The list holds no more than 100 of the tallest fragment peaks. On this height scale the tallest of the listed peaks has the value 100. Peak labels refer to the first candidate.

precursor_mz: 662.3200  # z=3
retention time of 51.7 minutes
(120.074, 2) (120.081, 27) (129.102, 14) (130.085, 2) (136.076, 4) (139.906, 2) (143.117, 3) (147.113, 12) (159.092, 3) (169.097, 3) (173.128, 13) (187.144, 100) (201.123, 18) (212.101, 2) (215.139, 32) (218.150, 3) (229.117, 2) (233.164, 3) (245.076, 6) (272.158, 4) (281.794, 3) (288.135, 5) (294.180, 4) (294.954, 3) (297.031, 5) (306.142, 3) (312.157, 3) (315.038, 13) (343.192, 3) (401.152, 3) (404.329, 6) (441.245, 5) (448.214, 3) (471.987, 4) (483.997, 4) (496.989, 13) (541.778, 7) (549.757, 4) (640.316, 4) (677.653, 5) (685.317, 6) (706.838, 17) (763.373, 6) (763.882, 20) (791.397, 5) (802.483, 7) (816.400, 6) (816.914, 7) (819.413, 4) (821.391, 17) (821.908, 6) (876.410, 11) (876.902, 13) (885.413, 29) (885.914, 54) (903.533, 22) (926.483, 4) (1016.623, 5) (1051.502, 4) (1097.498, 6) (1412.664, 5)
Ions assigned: 147.113: y1 +K; 294.180: y2 +F; 441.245: y3 +F; 685.317: y5 +DE; 926.483: y7 +LK; 1412.664: y11; 706.838: y11 2+; 763.373: y12 2+ +L; 885.413: y14 2+ +ED; 215.139: b2 +TI; 129.102: y1-H2O; 130.085: y1-NH3; 640.316: y10-H2O 2+; 876.410: y14-H2O 2+; 876.902: y14-NH3 2+; 187.144: a2; 201.123: internal-DL-CO; 229.117: internal-DL; 245.076: internal-ED; 120.081: immonium F; 885.914: y14 2+ M+1
Sequence: TIEDLDENQLKDEFFK picked at isotope +1 (confidence 90%)
Modified residues: none | Chemical formula: C88H134N20O32 | Calculated mass: 1982.9473 Da | Intensity explained: 61% | Protein: Damage-control phosphatase ARMT1 (ARMT1, Q9H993) | Protein positions: 168-183 | Observed mass: 1983.938 Da (M+1 peak)

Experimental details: Source organism: Homo sapiens. The proteins had been digested by trypsin. The method of fragmentation was HCD.